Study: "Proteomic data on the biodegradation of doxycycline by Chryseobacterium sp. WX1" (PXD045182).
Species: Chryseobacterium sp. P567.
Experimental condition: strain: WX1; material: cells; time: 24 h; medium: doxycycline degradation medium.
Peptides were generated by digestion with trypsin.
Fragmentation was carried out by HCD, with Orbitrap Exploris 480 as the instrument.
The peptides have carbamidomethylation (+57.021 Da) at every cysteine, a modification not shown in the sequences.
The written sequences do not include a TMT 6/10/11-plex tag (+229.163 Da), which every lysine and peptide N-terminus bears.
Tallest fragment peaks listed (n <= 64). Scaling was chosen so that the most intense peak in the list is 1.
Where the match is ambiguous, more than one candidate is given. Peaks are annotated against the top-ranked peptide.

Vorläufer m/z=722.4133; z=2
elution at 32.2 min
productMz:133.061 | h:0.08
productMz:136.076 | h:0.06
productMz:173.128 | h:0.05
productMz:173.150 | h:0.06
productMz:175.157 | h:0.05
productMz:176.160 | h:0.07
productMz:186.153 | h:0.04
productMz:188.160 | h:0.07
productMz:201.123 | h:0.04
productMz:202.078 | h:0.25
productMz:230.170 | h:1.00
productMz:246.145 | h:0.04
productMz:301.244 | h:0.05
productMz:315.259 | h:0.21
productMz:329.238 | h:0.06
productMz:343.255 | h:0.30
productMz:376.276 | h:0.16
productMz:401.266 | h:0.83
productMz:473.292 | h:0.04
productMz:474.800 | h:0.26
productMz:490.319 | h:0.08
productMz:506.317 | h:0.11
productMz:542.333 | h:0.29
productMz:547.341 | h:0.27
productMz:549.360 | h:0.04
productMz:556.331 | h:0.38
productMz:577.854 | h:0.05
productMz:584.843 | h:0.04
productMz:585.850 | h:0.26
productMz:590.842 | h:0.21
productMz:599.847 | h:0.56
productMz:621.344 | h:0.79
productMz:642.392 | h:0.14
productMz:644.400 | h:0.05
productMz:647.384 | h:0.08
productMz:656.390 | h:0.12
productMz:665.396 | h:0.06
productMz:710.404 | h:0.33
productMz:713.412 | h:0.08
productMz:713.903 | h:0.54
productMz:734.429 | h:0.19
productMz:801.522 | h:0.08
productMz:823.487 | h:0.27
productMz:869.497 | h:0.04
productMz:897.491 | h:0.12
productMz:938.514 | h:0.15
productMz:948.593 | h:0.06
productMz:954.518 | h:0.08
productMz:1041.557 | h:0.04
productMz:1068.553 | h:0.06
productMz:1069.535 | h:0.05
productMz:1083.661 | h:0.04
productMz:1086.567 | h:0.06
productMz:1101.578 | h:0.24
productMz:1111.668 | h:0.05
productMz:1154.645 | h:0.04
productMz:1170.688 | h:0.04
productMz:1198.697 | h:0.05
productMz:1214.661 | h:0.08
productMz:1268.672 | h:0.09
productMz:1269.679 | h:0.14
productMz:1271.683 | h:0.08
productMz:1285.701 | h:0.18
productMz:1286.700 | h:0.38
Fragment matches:
- y1 +K, 376.276
- y2 +N, 490.319
- y3 +G, 547.341
- y4 +Y, 710.404
- y5 +I, 823.487
- y6 +D, 938.514
- y7 +Y, 1101.578
- b1 +L, 343.255
- b2 +Y, 506.317
- b3 +D, 621.344
- b4 +I, 734.429
- b5 +Y, 897.491
- b6 +G, 954.518
- b7 +N, 1068.553
- y2-NH3, 473.292
- a1, 315.259
- a5, 869.497
- parent-H2O 2+, 713.412
- parent-NH3 2+, 713.903
- Y immonium, 136.076
- intact tag, 230.170
Top hit: LYDIYGNK - confident
Mods: only the fixed ones
Molecular formula: C62[13C]8H108N12[15N]2O18
Error: -3.8 ppm
Cleavages seen: 7 of 7
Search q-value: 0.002
From protein: CTP synthase (pyrG, A0A411DKD5)
Neutral mass: 1442.812 Da